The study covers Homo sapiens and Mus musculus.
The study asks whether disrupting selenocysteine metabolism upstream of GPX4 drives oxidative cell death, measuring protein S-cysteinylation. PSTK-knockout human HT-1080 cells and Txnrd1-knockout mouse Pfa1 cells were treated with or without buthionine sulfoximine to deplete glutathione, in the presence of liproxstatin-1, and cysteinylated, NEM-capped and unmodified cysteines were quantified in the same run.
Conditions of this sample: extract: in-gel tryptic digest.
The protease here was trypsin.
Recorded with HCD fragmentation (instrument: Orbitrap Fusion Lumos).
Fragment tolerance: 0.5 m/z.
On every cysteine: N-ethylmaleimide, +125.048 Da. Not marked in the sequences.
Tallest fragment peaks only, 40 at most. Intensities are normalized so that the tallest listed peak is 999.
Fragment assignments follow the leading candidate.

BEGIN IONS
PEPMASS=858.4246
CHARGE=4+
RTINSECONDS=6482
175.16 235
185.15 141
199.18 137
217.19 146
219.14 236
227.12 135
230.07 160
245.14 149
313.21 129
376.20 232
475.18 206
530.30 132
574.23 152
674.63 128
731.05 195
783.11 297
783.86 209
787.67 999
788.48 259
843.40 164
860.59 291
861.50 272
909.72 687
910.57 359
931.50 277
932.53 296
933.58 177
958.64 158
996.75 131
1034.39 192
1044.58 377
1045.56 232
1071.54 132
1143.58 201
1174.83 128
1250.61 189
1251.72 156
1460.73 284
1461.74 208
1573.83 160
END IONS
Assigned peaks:
175.16 → y1
185.15 → b2-H2O
313.21 → b3-H2O
674.63 → y12++
787.67 → y14++
843.40 → y7-NH3
860.59 → y7
909.72 → y16++
931.50 → y8
996.75 → y26+++
1044.58 → y9
1045.56 → y9 13C
1143.58 → y10
1174.83 → y21++
1250.61 → b22++
1573.83 → y14
Peptide call: TTQLIEM[+15.9949]LHADMNVPFPEGFVIANDVDNKR 65%; alternatively TTQLIEMLHADM[+15.9949]NVPFPEGFVIANDVDNKR 25%
These differ only in where the modification sits.
Protein match: RNA cytosine C(5)-methyltransferase NSUN2 (NSUN2, Q08J23) | Organism: Homo sapiens | Precursor neutral mass: 3429.669 Da